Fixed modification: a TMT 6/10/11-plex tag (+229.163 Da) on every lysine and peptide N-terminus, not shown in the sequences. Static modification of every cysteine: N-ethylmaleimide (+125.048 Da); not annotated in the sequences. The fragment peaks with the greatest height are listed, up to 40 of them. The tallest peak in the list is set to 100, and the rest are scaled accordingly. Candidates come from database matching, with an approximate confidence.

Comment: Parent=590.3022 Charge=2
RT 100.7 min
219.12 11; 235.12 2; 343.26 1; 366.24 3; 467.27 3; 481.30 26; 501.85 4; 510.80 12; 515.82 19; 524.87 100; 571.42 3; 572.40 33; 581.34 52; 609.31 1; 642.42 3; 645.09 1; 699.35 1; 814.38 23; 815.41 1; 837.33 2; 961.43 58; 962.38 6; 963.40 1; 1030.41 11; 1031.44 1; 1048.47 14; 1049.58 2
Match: ICAGDFSL
P(correct): 99%
Alternative assignments: nothing close
PTMs: only the fixed ones
Formula: C50[13C]4H83N10[15N]O16S
Calculated mass: 1178.5845 Da
Intensity explained: 55%
Bonds covered: 7 of 7
Species: Mus musculus
Order not shown by the fragments: none
Fragment matches: b6 961.43; p-H2O++ 581.34; y4 481.30; b5 814.38; b7 1048.47; b7-H2O 1030.41; y2 219.12; b6 M+1 962.38; b2 571.42; y3 366.24; b3 642.42; y7 837.33; b7 M+1 1049.58; b4 699.35; b1 343.26; y6 609.31; b5 M+1 815.41

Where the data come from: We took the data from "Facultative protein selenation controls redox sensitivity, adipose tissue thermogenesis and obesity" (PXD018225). Origin (species): Mus musculus. Proteins were digested with trypsin. Measured on LTQ Orbitrap Velos (CID). Fragment tolerance: 0.5 m/z.